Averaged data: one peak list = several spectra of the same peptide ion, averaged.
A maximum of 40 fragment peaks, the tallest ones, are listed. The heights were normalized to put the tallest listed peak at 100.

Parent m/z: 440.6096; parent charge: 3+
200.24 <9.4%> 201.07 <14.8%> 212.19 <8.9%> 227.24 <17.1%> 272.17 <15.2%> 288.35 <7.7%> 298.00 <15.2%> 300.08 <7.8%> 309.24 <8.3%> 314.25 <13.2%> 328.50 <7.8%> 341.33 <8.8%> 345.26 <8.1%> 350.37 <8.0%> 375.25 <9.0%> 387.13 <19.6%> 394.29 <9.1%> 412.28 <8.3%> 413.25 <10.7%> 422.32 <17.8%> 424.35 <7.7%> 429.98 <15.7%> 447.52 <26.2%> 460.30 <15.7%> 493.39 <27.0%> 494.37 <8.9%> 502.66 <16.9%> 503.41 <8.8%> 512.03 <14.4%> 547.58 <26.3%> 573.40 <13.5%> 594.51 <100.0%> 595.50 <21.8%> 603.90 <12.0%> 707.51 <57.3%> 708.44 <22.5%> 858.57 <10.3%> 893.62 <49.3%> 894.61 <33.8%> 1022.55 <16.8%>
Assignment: ILAEWLTAL[Label:13C(6)]RK - 99%
Mods: a heavy SILAC label on L9
Calculated monoisotopic mass: 1318.8068 Da
Backbone bonds with an ion: 8 of 10
Source protein: Pyridoxine/pyridoxal/pyridoxamine kinase (pdxK, P40191)
Location: 105-115
Peak assignments:
594.51,y5+
707.51,y6+
893.62,y7+
894.61,y7+ 13C
493.39,y4+
547.58,y9++
447.52,y7++
595.50,y5+ 13C
422.32,y3+
227.24,b2+
1022.55,y8+
298.00,y5++
512.03,y8++
603.90,y10++
494.37,y4+ 13C
345.26,y6-H2O++

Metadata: Organism of origin: Escherichia coli. Fragmentation: HCD. Fragments were measured at unit resolution, so match them within 0.5 m/z.